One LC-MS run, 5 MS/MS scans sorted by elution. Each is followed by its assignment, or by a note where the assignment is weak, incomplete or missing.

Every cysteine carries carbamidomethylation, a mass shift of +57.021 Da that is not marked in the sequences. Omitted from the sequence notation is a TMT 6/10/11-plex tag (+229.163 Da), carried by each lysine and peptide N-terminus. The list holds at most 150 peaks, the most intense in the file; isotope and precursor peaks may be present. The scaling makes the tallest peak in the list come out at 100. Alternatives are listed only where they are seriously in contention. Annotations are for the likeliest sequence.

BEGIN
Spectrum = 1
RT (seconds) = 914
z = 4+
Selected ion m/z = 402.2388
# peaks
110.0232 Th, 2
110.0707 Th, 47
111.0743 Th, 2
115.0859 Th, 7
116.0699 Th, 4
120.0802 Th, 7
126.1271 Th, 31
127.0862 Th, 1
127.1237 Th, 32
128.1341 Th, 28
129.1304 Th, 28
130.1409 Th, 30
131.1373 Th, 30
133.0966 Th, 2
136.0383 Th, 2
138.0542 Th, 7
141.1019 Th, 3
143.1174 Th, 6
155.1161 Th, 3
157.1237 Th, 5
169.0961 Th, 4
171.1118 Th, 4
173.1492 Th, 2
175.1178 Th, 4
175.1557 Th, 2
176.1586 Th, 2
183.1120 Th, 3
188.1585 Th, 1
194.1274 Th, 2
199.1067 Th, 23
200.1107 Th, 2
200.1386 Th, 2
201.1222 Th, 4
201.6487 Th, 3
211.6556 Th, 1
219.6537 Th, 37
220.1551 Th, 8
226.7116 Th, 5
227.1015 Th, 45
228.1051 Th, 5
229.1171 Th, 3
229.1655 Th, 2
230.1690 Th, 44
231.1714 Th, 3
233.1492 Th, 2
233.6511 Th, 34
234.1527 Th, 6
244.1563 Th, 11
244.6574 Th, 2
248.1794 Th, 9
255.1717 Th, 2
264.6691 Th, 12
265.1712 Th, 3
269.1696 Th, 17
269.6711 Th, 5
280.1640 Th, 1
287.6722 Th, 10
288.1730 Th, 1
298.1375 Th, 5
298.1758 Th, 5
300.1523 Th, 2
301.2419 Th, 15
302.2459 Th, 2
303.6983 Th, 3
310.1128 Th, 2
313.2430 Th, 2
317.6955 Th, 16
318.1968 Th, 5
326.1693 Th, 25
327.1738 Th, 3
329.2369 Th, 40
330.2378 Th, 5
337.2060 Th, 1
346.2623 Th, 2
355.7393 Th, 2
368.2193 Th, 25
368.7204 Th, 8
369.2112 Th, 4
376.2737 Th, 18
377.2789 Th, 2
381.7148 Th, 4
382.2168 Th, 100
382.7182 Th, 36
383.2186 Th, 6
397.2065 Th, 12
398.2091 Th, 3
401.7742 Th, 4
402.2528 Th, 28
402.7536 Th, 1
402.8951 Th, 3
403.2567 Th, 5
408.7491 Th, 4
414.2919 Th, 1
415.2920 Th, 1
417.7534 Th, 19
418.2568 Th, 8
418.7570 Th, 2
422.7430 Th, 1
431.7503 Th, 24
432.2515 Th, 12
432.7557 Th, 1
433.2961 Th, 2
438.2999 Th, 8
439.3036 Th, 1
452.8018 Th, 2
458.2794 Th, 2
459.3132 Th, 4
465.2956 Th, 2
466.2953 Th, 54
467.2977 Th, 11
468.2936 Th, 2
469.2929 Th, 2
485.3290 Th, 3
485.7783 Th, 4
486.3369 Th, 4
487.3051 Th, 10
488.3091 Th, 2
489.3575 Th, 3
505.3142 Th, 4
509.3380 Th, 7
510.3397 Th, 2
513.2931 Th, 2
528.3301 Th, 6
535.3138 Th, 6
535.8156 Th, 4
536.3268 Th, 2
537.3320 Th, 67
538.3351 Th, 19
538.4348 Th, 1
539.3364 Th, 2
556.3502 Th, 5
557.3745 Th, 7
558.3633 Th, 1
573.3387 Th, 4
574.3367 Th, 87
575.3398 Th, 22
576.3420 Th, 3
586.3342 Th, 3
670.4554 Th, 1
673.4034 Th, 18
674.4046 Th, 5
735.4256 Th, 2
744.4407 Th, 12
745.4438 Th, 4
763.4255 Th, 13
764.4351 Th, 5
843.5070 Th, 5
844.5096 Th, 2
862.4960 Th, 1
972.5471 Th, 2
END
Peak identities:
| m/z | ion |
|---|---|
| 376.2737 | y1 |
| 459.3132 | y2 |
| 574.3367 | y3 |
| 287.6722 | y3²⁺ |
| 673.4034 | y4 |
| 337.2060 | y4²⁺ |
| 744.4407 | y5 |
| 843.5070 | y6 |
| 972.5471 | y7 |
| 329.2369 | b1 |
| 466.2953 | b2 |
| 233.6511 | b2²⁺ |
| 537.3320 | b3 |
| 269.1696 | b3²⁺ |
| 317.6955 | b4²⁺ |
| 763.4255 | b5 |
| 382.2168 | b5²⁺ |
| 862.4960 | b6 |
| 431.7503 | b6²⁺ |
| 422.7430 | b6-H2O²⁺ |
| 301.2419 | a1 |
| 438.2999 | a2 |
| 509.3380 | a3 |
| 735.4256 | a5 |
| 141.1019 | int. AP-CO |
| 143.1174 | int. VA-CO |
| 169.0961 | int. AP |
| 171.1118 | int. VA |
| 199.1067 | int. PE-CO |
| 201.1222 | int. EV-CO |
| 227.1015 | int. PE |
| 229.1171 | int. EV |
| 298.1375 | int. APE |
| 300.1523 | int. EVA |
| 326.1693 | int. PEV |
| 397.2065 | int. APEV |
| 110.0707 | immonium H |
| 230.1690 | whole tag |
| 126.1271 | reporter ion |
| 127.1237 | reporter ion |
| 128.1341 | reporter ion |
| 129.1304 | reporter ion |
| 130.1409 | reporter ion |
| 131.1373 | reporter ion |
| 111.0743 | immonium H iso1 |
| 200.1107 | int. PE-CO iso1 |
| 228.1051 | int. PE iso1 |
| 231.1714 | whole tag iso1 |
| 234.1527 | b2²⁺ iso1 |
| 269.6711 | b3²⁺ iso1 |
| 288.1730 | y3²⁺ iso1 |
| 302.2459 | a1 iso1 |
| 318.1968 | b4²⁺ iso1 |
| 327.1738 | int. PEV iso1 |
| 330.2378 | b1 iso1 |
| 377.2789 | y1 iso1 |
| 382.7182 | b5²⁺ iso1 |
| 383.2186 | b5²⁺ iso2 |
| 398.2091 | int. APEV iso1 |
| 432.2515 | b6²⁺ iso1 |
| 432.7557 | b6²⁺ iso2 |
| 439.3036 | a2 iso1 |
| 467.2977 | b2 iso1 |
| 468.2936 | b2 iso2 |
| 510.3397 | a3 iso1 |
| 538.3351 | b3 iso1 |
| 539.3364 | b3 iso2 |
| 575.3398 | y3 iso1 |
| 576.3420 | y3 iso2 |
| 674.4046 | y4 iso1 |
| 745.4438 | y5 iso1 |
| 764.4351 | b5 iso1 |
| 844.5096 | y6 iso1 |
Proposed peptide: VHAPEVAVDT[-18.0106]K
ID confidence: more likely than not
Other candidates: VHAPEVAVD[-18.0106]TK (less likely)

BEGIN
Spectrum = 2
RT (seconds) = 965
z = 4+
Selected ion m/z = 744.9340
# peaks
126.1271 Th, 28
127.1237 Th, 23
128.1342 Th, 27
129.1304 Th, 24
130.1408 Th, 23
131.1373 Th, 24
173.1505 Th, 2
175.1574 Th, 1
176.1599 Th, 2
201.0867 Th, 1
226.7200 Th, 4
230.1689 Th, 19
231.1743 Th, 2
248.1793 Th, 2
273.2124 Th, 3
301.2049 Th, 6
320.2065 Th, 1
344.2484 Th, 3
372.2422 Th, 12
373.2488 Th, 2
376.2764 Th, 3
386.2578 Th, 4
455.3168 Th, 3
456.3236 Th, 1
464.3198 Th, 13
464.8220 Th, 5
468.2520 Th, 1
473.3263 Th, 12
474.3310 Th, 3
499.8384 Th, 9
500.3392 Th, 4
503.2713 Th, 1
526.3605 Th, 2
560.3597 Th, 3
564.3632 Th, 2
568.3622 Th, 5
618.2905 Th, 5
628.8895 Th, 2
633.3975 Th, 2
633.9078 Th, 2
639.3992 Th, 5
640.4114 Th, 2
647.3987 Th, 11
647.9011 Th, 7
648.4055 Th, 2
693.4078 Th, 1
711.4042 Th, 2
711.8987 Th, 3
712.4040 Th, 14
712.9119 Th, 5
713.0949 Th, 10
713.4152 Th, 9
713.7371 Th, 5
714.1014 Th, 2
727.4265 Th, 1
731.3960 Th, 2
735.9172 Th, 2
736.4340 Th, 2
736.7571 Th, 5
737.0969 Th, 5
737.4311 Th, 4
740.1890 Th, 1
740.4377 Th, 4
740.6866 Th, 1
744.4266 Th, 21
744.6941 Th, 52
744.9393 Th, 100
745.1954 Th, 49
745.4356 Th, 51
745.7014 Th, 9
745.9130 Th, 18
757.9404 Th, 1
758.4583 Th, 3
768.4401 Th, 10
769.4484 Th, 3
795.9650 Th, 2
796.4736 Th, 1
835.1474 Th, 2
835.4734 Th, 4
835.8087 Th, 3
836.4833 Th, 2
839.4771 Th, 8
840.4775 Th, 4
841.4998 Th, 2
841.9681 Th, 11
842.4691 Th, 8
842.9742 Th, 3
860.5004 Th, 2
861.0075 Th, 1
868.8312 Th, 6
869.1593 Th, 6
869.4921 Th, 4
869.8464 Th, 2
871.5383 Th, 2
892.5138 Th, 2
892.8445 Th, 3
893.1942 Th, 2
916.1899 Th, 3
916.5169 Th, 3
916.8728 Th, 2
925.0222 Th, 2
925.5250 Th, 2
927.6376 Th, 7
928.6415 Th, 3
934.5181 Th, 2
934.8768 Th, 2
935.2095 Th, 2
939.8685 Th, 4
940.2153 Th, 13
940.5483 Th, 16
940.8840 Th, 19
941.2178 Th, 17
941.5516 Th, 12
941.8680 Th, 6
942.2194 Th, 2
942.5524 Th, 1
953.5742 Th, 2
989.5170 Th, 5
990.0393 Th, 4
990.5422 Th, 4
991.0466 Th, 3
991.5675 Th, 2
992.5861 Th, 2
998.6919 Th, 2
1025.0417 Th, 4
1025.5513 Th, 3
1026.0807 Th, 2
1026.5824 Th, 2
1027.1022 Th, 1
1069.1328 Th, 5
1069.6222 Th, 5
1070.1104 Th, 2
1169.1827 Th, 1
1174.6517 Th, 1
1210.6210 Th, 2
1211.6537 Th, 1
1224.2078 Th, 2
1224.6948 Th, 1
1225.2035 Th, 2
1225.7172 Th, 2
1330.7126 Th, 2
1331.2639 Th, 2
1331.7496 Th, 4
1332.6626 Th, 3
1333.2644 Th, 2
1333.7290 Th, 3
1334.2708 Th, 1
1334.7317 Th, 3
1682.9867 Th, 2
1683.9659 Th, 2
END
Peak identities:
| m/z | ion |
|---|---|
| 376.2764 | y1 |
| 473.3263 | y2 |
| 927.6376 | y4 |
| 464.3198 | y4²⁺ |
| 998.6919 | y5 |
| 499.8384 | y5²⁺ |
| 564.3632 | y6²⁺ |
| 628.8895 | y7²⁺ |
| 693.4078 | y8²⁺ |
| 757.9404 | y9²⁺ |
| 841.9681 | y11²⁺ |
| 1069.1328 | y13²⁺ |
| 713.0949 | y13³⁺ |
| 736.7571 | y14³⁺ |
| 1169.1827 | y15²⁺ |
| 868.8312 | y18³⁺ |
| 892.5138 | y19³⁺ |
| 301.2049 | b1 |
| 372.2422 | b2 |
| 568.3622 | b4 |
| 639.3992 | b5 |
| 768.4401 | b6 |
| 839.4771 | b7 |
| 647.3987 | b9²⁺ |
| 795.9650 | b12²⁺ |
| 860.5004 | b13²⁺ |
| 925.0222 | b14²⁺ |
| 989.5170 | b15²⁺ |
| 1025.0417 | b16²⁺ |
| 835.1474 | b18³⁺ |
| 455.3168 | y2-H2O |
| 273.2124 | a1 |
| 344.2484 | a2 |
| 740.1890 | precursor-H2O⁴⁺ |
| 740.4377 | precursor-NH3⁴⁺ |
| 744.6941 | precursor⁴⁺ |
| 992.5861 | precursor³⁺ |
| 201.0867 | int. AE |
| 468.2520 | int. PVAEA |
| 526.3605 | int. APK |
| 230.1689 | whole tag |
| 126.1271 | reporter ion |
| 127.1237 | reporter ion |
| 128.1342 | reporter ion |
| 129.1304 | reporter ion |
| 130.1408 | reporter ion |
| 131.1373 | reporter ion |
| 231.1743 | whole tag iso1 |
| 373.2488 | b2 iso1 |
| 456.3236 | y2-H2O iso1 |
| 464.8220 | y4²⁺ iso1 |
| 474.3310 | y2 iso1 |
| 500.3392 | y5²⁺ iso1 |
| 640.4114 | b5 iso1 |
| 647.9011 | b9²⁺ iso1 |
| 648.4055 | b9²⁺ iso2 |
| 737.0969 | y14³⁺ iso1 |
| 737.4311 | y14³⁺ iso2 |
| 740.6866 | precursor-NH3⁴⁺ iso1 |
| 744.9393 | precursor⁴⁺ iso1 |
| 745.1954 | precursor⁴⁺ iso2 |
| 745.4356 | precursor⁴⁺ iso3 |
| 769.4484 | b6 iso1 |
| 796.4736 | b12²⁺ iso1 |
| 835.4734 | b18³⁺ iso1 |
| 835.8087 | b18³⁺ iso2 |
| 840.4775 | b7 iso1 |
| 842.4691 | y11²⁺ iso1 |
| 842.9742 | y11²⁺ iso2 |
| 861.0075 | b13²⁺ iso1 |
| 869.1593 | y18³⁺ iso1 |
| 869.4921 | y18³⁺ iso2 |
| 892.8445 | y19³⁺ iso1 |
| 893.1942 | y19³⁺ iso2 |
| 925.5250 | b14²⁺ iso1 |
| 928.6415 | y4 iso1 |
| 1025.5513 | b16²⁺ iso1 |
| 1069.6222 | y13²⁺ iso1 |
| 1070.1104 | y13²⁺ iso2 |
Proposed peptide: AAPVAEAPKPAEEEEAPKPK as its M+1 isotope
ID confidence: almost certain
Elemental formula: C123[13C]16H227N27[15N]4O39 | Bonds covered: 15 of 19

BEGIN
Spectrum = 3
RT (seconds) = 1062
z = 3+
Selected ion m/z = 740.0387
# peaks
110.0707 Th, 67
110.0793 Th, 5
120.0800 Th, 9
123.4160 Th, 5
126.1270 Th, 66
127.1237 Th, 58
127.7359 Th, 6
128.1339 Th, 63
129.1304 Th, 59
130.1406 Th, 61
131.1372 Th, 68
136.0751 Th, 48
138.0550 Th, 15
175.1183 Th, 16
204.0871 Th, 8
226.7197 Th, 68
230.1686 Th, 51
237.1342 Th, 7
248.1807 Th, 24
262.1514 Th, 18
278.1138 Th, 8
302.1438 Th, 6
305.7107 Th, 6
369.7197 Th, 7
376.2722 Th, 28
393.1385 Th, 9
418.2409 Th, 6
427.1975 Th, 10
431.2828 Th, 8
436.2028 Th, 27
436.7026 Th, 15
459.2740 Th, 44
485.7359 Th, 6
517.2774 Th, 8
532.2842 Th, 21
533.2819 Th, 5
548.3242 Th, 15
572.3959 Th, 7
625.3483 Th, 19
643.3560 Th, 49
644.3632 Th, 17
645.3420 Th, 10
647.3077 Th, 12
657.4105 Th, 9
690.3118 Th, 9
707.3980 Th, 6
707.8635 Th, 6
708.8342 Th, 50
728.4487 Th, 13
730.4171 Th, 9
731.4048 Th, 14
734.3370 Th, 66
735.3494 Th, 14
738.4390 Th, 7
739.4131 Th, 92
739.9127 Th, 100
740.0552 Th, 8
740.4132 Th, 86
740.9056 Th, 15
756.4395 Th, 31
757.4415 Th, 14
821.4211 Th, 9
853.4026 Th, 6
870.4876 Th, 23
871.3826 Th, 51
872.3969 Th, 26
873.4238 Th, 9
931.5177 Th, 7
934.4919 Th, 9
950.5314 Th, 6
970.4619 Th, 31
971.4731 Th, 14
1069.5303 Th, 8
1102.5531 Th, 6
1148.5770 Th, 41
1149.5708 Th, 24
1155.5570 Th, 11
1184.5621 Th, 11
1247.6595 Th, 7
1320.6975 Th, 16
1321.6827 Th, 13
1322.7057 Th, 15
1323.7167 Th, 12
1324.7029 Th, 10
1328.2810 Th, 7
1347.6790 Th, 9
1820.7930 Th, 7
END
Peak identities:
| m/z | ion |
|---|---|
| 175.1183 | y1 |
| 262.1514 | y2 |
| 418.2409 | y4 |
| 532.2842 | y5 |
| 647.3077 | y6 |
| 734.3370 | y7 |
| 871.3826 | y8 |
| 436.2028 | y8²⁺ |
| 970.4619 | y9 |
| 485.7359 | y9²⁺ |
| 1069.5303 | y10 |
| 1184.5621 | y11 |
| 459.2740 | b3 |
| 643.3560 | b5 |
| 756.4395 | b6 |
| 870.4876 | b7 |
| 1148.5770 | b9 |
| 1247.6595 | b10 |
| 302.1438 | y3-NH3 |
| 853.4026 | y8-H2O |
| 427.1975 | y8-H2O²⁺ |
| 625.3483 | b5-H2O |
| 431.2828 | a3 |
| 728.4487 | a6 |
| 237.1342 | int. VH |
| 278.1138 | int. NY |
| 393.1385 | int. NYD |
| 690.3118 | int. PSLNYD |
| 110.0707 | immonium H |
| 136.0751 | immonium Y |
| 230.1686 | whole tag |
| 126.1270 | reporter ion |
| 127.1237 | reporter ion |
| 128.1339 | reporter ion |
| 129.1304 | reporter ion |
| 130.1406 | reporter ion |
| 131.1372 | reporter ion |
| 436.7026 | y8²⁺ iso1 |
| 533.2819 | y5 iso1 |
| 644.3632 | b5 iso1 |
| 735.3494 | y7 iso1 |
| 757.4415 | b6 iso1 |
| 872.3969 | y8 iso1 |
| 971.4731 | y9 iso1 |
| 1149.5708 | b9 iso1 |
Proposed peptide: AGTPSLNYDVVHSDNVGSR as its M+1 isotope
ID confidence: almost certain
Elemental formula: C91[13C]4H150N27[15N]O33 | Bonds covered: 14 of 18 | Species: Arabidopsis thaliana

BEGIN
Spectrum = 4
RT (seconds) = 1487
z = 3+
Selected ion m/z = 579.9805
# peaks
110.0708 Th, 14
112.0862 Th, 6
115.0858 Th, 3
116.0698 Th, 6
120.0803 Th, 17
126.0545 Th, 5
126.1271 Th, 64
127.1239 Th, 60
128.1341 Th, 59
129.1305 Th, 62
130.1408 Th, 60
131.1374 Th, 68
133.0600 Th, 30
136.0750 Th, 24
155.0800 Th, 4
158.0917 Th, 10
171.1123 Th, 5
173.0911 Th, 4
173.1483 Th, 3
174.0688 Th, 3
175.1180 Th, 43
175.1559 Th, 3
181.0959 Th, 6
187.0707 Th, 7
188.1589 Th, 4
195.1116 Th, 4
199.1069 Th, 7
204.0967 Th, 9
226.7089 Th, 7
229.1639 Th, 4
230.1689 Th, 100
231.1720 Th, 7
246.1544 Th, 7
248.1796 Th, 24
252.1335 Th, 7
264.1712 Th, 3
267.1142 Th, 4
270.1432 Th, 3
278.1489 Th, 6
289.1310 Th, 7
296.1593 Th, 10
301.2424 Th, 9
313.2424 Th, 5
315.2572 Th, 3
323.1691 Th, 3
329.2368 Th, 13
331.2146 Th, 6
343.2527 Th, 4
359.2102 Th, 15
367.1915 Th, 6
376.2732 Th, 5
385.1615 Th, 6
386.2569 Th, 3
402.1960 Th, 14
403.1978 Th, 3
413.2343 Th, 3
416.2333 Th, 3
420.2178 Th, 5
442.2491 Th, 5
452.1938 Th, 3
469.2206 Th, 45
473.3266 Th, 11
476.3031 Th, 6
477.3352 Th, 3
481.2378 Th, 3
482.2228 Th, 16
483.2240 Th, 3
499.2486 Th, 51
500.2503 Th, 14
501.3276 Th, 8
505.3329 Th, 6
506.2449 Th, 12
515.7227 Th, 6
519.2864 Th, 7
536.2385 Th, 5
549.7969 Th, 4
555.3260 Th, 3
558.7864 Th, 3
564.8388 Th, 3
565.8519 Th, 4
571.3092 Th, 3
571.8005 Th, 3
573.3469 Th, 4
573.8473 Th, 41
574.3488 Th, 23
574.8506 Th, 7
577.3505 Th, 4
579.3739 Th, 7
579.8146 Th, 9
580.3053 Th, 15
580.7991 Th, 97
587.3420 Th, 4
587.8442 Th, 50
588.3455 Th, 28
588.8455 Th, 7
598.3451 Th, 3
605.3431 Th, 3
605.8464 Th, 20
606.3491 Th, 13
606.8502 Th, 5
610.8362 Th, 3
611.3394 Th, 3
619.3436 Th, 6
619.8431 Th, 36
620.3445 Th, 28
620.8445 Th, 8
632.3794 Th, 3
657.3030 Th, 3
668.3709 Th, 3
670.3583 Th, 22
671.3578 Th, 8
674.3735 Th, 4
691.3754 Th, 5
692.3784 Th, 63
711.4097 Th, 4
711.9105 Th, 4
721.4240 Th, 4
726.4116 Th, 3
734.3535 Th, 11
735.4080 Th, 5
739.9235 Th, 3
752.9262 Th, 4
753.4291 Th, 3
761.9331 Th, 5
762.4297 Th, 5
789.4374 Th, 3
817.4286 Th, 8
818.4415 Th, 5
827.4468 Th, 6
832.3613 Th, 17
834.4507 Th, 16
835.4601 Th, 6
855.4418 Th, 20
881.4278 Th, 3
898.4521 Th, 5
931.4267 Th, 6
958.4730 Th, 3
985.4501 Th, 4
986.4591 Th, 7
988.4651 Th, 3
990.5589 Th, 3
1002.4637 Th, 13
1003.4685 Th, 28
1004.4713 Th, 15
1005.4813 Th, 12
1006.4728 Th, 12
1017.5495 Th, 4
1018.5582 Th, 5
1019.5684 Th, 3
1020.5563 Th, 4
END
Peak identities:
| m/z | ion |
|---|---|
| 133.0600 | y1 |
| 204.0967 | y2 |
| 402.1960 | y4 |
| 499.2486 | y5 |
| 359.2102 | b1 |
| 506.2449 | b2 |
| 734.3535 | b4 |
| 881.4278 | b5 |
| 619.8431 | b6²⁺ |
| 668.3709 | b7²⁺ |
| 187.0707 | y2-NH3 |
| 481.2378 | y5-H2O |
| 482.2228 | y5-NH3 |
| 442.2491 | b2-CH4SO |
| 555.3260 | b3-CH4SO |
| 670.3583 | b4-CH4SO |
| 817.4286 | b5-CH4SO |
| 610.8362 | b6-H2O²⁺ |
| 331.2146 | a1 |
| 252.1335 | int. PTA-H2O |
| 270.1432 | int. PTA |
| 278.1489 | int. PPT-H2O |
| 296.1593 | int. PPT |
| 367.1915 | int. PPTA |
| 120.0803 | immonium F |
| 230.1689 | whole tag |
| 126.1271 | reporter ion |
| 127.1239 | reporter ion |
| 128.1341 | reporter ion |
| 129.1305 | reporter ion |
| 130.1408 | reporter ion |
| 131.1374 | reporter ion |
| 231.1720 | whole tag iso1 |
| 403.1978 | y4 iso1 |
| 483.2240 | y5-NH3 iso1 |
| 500.2503 | y5 iso1 |
| 611.3394 | b6-H2O²⁺ iso1 |
| 620.3445 | b6²⁺ iso1 |
| 620.8445 | b6²⁺ iso2 |
| 671.3578 | b4-CH4SO iso1 |
| 818.4415 | b5-CH4SO iso1 |
Proposed peptide: EM[+15.9949]IDFKPPTAN as its M+1 isotope
ID confidence: almost certain
Elemental formula: C72[13C]8H127N15[15N]2O23S | Bonds covered: 8 of 10

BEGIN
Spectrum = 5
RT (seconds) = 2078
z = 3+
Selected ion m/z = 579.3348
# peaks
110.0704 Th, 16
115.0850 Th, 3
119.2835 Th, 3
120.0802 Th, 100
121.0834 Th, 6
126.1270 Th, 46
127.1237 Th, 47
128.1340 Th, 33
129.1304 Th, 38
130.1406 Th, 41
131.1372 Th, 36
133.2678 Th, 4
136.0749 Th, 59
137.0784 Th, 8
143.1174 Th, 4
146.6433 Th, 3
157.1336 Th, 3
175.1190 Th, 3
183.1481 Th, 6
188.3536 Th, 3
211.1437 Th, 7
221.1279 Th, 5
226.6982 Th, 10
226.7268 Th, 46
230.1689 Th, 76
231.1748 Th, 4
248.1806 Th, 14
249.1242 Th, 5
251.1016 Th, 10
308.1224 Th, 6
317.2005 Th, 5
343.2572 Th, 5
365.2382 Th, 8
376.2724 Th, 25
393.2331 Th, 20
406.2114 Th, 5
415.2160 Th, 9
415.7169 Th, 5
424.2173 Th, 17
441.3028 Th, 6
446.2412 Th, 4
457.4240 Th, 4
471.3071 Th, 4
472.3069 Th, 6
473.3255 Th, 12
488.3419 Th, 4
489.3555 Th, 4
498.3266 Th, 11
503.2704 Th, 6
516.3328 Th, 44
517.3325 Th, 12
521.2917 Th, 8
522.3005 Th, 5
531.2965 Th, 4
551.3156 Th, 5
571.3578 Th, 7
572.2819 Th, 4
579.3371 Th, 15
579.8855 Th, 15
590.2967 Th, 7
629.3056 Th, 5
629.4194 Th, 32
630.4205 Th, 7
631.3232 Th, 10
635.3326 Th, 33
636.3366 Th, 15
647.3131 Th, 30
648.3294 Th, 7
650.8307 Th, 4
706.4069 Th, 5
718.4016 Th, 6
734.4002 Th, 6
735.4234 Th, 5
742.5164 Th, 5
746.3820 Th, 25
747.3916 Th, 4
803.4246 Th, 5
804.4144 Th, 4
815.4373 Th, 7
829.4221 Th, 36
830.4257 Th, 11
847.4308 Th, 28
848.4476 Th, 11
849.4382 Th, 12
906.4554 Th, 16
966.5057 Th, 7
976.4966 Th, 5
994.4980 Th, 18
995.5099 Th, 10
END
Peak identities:
| m/z | ion |
|---|---|
| 376.2724 | y1 |
| 516.3328 | y3 |
| 629.4194 | y4 |
| 317.2005 | b1 |
| 446.2412 | b2 |
| 503.2704 | b3 |
| 590.2967 | b4 |
| 647.3131 | b5 |
| 746.3820 | b6 |
| 847.4308 | b7 |
| 994.4980 | b8 |
| 441.3028 | y2-H2O |
| 498.3266 | y3-H2O |
| 572.2819 | b4-H2O |
| 629.3056 | b5-H2O |
| 829.4221 | b7-H2O |
| 976.4966 | b8-H2O |
| 966.5057 | a8 |
| 579.3371 | precursor³⁺ |
| 221.1279 | int. TF-CO |
| 249.1242 | int. TF |
| 120.0802 | immonium F |
| 230.1689 | whole tag |
| 126.1270 | reporter ion |
| 127.1237 | reporter ion |
| 128.1340 | reporter ion |
| 129.1304 | reporter ion |
| 130.1406 | reporter ion |
| 131.1372 | reporter ion |
| 121.0834 | immonium F iso1 |
| 231.1748 | whole tag iso1 |
| 517.3325 | y3 iso1 |
| 630.4205 | y4 iso1 |
| 747.3916 | b6 iso1 |
| 830.4257 | b7-H2O iso1 |
| 848.4476 | b7 iso1 |
| 995.5099 | b8 iso1 |
Proposed peptide: SEGSGVTFLLGT[-18.0106]K
ID confidence: highly likely
Elemental formula: C73[13C]8H132N16[15N]2O23 | Bonds covered: 11 of 12

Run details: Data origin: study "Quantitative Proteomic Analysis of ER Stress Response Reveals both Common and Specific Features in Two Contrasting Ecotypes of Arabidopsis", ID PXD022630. The specimen is from Arabidopsis thaliana. Sample conditions: material: whole seedlings. The digest was prepared with trypsin. Acquisition: HCD on Q Exactive.